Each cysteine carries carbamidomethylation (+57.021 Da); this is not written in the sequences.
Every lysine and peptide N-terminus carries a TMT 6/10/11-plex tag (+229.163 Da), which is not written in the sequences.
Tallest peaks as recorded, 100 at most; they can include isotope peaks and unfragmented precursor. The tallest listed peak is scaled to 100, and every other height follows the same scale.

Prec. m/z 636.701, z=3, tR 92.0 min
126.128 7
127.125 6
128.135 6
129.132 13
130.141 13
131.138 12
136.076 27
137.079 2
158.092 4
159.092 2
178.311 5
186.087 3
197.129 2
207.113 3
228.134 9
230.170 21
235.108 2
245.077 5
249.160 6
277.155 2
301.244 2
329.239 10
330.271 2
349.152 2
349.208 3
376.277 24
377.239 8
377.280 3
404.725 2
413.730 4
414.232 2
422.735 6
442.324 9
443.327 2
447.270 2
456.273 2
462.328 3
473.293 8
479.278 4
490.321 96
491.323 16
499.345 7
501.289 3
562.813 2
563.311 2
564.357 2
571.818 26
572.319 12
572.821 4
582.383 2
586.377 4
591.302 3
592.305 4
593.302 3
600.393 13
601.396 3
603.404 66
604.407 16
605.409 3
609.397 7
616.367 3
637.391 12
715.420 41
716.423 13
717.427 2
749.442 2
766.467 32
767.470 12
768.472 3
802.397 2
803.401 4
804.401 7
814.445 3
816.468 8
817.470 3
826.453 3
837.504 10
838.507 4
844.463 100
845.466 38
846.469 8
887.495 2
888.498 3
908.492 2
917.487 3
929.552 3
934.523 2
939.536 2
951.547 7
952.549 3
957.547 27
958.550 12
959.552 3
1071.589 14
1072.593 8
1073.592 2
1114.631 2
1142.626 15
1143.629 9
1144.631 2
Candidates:
* VLGTDELNAYLNK: secure, 99%
Modifications: only the fixed ones | Chemical formula: C80[13C]8H144N18[15N]2O26 | Calculated monoisotopic mass: 1907.0770 Da | Cleavages seen: 12 of 12 | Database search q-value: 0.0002 | Measured neutral mass: 1907.081 Da | Order not fixed by the main ion series: none
Peaks accounted for: 376.277: y1, 490.321: y2, 603.404: y3, 766.467: y4, 837.504: y5, 951.547: y6, 329.239: b1, 442.324: b2, 499.345: b3, 600.393: b4, 715.420: b5, 844.463: b6, 957.547: b7, 1071.589: b8, 1142.626: b9, 473.293: y2-NH3, 586.377: y3-NH3, 749.442: y4-NH3, 934.523: y6-NH3, 582.383: b4-H2O, 826.453: b6-H2O, 939.536: b7-H2O, 301.244: a1, 816.468: a6, 929.552: a7, 1114.631: a9, 158.092: int. NA-CO, 186.087: int. NA, 207.113: int. AY-CO, 228.134: int. LN, 235.108: int. AY, 245.077: int. DE, 249.160: int. YL-CO, 277.155: int. YL, 349.152: int. NAY, 136.076: immonium Y, 230.170: cleaved tag, 126.128: tag reporter, 127.125: tag reporter, 128.135: tag reporter, 129.132: tag reporter, 130.141: tag reporter, 131.138: tag reporter, 137.079: immonium Y 13C, 377.280: y1 13C, 443.327: b2 13C, 491.323: y2 13C, 601.396: b4 13C, 604.407: y3 13C, 605.409: y3 13C2, 716.423: b5 13C, 717.427: b5 13C2, 767.470: y4 13C, 768.472: y4 13C2, 817.470: a6 13C, 838.507: y5 13C, 845.466: b6 13C, 846.469: b6 13C2, 952.549: y6 13C, 958.550: b7 13C, 959.552: b7 13C2, 1072.593: b8 13C, 1073.592: b8 13C2, 1143.629: b9 13C, 1144.631: b9 13C2

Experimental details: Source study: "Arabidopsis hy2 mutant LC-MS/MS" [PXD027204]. organism=Arabidopsis thaliana. The sample: strain: Col-4; material: seedlings; genotype: wild type; medium: half-strength Murashige and Skoog, 1% sucrose, agar; fraction: 5. The enzyme used for digestion was trypsin. Data were collected with HCD fragmentation on Orbitrap Fusion Lumos.